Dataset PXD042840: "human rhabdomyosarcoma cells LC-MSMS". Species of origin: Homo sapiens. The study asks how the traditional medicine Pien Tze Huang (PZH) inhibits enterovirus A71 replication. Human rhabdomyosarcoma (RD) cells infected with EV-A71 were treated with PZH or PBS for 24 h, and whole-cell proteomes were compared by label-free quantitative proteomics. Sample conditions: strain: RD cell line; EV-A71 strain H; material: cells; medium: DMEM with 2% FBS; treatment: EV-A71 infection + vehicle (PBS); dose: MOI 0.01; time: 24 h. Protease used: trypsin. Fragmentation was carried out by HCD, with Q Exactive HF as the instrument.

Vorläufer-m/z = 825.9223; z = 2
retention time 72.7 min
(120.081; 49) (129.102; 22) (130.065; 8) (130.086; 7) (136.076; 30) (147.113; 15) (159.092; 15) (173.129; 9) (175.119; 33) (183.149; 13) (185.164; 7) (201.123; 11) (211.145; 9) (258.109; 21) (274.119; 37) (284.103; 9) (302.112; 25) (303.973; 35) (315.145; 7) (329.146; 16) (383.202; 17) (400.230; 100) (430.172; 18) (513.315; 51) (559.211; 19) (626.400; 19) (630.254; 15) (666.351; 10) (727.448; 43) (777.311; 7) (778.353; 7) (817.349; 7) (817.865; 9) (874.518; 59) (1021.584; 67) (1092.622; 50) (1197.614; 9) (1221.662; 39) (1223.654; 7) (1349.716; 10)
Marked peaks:
* 120.081 = imm(F)
* 159.092 = imm(W)
* 175.119 = y1+
* 183.149 = LP-CO internal
* 211.145 = LP internal
* 258.109 = QE internal
* 274.119 = a2+
* 284.103 = b2-H2O+
* 302.112 = b2+
* 315.145 = WQ internal
* 329.146 = QEA internal
* 383.202 = y3-NH3+
* 400.230 = y3+
* 430.172 = b3+
* 513.315 = y4+
* 559.211 = b4+
* 626.400 = y5+
* 630.254 = b5+
* 666.351 = y11-H2O++
* 727.448 = y6+
* 777.311 = b6+
* 874.518 = y7+
* 1021.584 = y8+
* 1092.622 = y9+
* 1221.662 = y10+
* 1349.716 = y11+
Call: DWQEAFFTILPQR 99%
PTMs: none
Monoisotopic mass: 1649.8202 Da
Share of listed intensity explained: 81%
Bonds covered: 10 of 12
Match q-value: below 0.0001
Organism: Homo sapiens